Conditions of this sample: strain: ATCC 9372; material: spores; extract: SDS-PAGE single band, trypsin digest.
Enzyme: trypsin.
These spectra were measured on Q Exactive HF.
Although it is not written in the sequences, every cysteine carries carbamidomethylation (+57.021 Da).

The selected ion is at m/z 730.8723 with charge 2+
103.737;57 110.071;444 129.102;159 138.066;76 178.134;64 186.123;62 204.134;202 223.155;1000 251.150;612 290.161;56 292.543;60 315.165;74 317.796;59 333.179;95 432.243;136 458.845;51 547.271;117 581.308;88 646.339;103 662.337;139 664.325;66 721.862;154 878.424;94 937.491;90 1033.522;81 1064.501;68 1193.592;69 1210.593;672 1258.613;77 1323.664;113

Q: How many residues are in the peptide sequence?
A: 13 residues in total.

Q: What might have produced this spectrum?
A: HIGTDYKVDVEGK
Reliability: very strong
Not ruled out: none

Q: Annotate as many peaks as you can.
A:
223.155 → a2
1210.593 → y11
251.150 → b2
110.071 → imm(H)
204.134 → y2
129.102 → y1-H2O
721.862 → p-H2O^2
662.337 → y12^2
432.243 → y4
547.271 → y5
1323.664 → y12
646.339 → y6
333.179 → y3
937.491 → y8
315.165 → y3-H2O
186.123 → y2-H2O
290.161 → b3-H2O

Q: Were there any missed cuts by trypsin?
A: 1 left uncut: after K7.

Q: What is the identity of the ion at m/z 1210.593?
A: The peak at m/z 1210.593 comes from y11, that is, the last 11 residues (GTDYKVDVEGK), charge 1+.

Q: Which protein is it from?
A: Chaperone protein DnaK (dnaK, A0ABN3ZBE7), residues 70 to 82.